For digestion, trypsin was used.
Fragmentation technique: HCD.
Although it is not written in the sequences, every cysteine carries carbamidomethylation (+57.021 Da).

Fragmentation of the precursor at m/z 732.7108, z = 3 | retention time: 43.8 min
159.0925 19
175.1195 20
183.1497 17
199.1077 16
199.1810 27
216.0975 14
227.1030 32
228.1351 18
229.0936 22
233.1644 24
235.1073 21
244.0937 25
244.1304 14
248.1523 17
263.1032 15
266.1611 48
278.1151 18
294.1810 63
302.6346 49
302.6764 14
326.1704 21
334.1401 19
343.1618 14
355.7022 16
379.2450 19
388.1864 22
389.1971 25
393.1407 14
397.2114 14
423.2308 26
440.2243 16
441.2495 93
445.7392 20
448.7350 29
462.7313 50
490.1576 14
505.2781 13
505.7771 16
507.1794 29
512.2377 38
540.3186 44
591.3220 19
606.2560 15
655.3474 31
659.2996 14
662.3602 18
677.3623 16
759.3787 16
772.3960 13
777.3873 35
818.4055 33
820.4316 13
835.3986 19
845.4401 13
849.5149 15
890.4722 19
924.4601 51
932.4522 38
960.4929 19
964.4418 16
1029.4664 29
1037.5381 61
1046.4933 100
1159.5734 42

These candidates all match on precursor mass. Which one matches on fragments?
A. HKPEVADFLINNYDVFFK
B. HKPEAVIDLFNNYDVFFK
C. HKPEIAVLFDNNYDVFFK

Candidate A: HKPEVADFLINNYDVFFK.

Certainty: almost certain
Explained peaks: 1046.49 -> y8, 441.25 -> y3, 294.18 -> y2, 1037.54 -> b9, 924.46 -> b8, 462.73 -> b8 2+, 266.16 -> b2, 540.32 -> y4, 1159.57 -> y9, 512.24 -> PEVAD internal, 932.45 -> y7, 777.39 -> b7, 818.41 -> y6, 227.10 -> PE internal, 655.35 -> y5, 1029.47 -> y8-NH3, 507.18 -> NNYD internal, 389.20 -> b7 2+, 229.09 -> NN internal, 326.17 -> PEV internal, 235.11 -> DF-CO internal, 334.14 -> ADF internal, 591.32 -> b5, 278.12 -> NY internal, 228.14 -> IN internal, 662.36 -> b6, 248.15 -> b2-H2O, 759.38 -> b7-H2O, 199.11 -> PE-CO internal, 263.10 -> DF internal, 659.30 -> PEVADF internal, 393.14 -> NYD internal